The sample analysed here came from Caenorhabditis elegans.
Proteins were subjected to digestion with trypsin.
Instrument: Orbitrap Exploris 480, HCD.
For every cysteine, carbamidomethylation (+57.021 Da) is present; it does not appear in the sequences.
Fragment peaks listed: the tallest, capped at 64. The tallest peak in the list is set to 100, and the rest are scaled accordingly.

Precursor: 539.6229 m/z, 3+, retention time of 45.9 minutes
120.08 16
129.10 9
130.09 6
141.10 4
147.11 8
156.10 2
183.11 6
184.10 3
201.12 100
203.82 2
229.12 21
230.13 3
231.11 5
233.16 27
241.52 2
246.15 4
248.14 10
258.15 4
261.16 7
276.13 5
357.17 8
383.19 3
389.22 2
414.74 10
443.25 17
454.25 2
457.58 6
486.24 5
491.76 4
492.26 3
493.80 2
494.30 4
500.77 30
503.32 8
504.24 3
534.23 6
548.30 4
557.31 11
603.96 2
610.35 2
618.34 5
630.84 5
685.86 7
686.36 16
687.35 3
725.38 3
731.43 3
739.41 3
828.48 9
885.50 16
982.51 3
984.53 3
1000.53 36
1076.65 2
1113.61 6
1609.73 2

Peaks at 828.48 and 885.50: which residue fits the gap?
It works out to 57.02, which fits glycine (G) (residue mass 57.02).

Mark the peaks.
201.12: a2, 1000.53: y9, 500.77: y9²⁺, 233.16: int(FI-CO), 229.12: b2, 443.25: y8²⁺, 120.08: F immonium, 686.36: y12-NH3²⁺, 885.50: y8, 557.31: y10²⁺, 414.74: y7²⁺, 248.14: int(QF-CO), 828.48: y7, 129.10: y1-H2O, 357.17: b3, 147.11: y1, 503.32: y4, 685.86: y12-H2O²⁺, 261.16: int(FI), 1113.61: y10, 130.09: y1-NH3, 630.84: y11²⁺, 618.34: y5, 276.13: int(QF), 486.24: b4-H2O, 548.30: y10-H2O²⁺, 491.76: y9-H2O²⁺, 258.15: y2-H2O, 731.43: y6, 492.26: y9-NH3²⁺, 504.24: b4, 383.19: int(IDGP), 982.51: y9-H2O, 389.22: int(LQF)

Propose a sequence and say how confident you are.
* DLQFIDGPLDKVEK (near certain)